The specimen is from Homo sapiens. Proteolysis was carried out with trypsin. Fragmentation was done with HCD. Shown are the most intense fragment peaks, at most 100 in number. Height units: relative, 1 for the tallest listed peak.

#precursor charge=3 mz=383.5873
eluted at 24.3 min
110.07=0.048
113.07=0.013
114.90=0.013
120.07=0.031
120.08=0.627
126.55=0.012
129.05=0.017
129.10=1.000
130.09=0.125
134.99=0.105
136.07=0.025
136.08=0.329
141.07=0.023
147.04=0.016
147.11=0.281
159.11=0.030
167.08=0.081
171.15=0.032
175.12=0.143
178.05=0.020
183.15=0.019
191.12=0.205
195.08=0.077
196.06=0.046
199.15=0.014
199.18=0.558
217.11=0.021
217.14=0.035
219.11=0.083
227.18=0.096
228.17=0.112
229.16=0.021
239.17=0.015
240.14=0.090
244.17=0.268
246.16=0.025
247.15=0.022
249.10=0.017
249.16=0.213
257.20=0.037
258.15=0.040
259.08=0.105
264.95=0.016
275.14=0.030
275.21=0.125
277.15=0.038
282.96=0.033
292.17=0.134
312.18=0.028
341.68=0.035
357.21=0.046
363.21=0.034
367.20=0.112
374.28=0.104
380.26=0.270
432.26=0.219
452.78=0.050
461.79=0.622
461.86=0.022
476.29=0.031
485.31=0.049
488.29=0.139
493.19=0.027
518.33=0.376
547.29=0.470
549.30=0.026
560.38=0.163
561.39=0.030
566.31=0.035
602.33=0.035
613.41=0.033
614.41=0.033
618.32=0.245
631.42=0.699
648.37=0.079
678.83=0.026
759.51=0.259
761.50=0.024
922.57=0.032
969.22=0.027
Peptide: LLYKASVVKK
Conf.: 0.99
Chemical formula: C55H97N13O13 | Theoretical neutral mass: 1147.7329 Da | Precursor error: +6.2 ppm | Bond coverage: 7 of 9 | Taxon: Homo sapiens | Precursor neutral mass: 1147.740 Da
Fragment annotation: 147.11 -> y(1), 275.21 -> y(2), 374.28 -> y(3), 560.38 -> y(5), 631.42 -> y(6), 759.51 -> y(7), 380.26 -> y(7)(2+), 922.57 -> y(8), 461.79 -> y(8)(2+), 227.18 -> b(2), 518.33 -> b(4), 129.10 -> y(1)-18, 130.09 -> y(1)-17, 257.20 -> y(2)-18, 613.41 -> y(6)-18, 452.78 -> y(8)-18(2+), 199.18 -> a(2), 228.17 -> internal-VK, 240.14 -> internal-ASV-18, 249.16 -> internal-LY-28, 258.15 -> internal-ASV, 277.15 -> internal-LY, 292.17 -> internal-YK, 357.21 -> internal-ASVV, 476.29 -> internal-LYKA, 136.08 -> imm. Y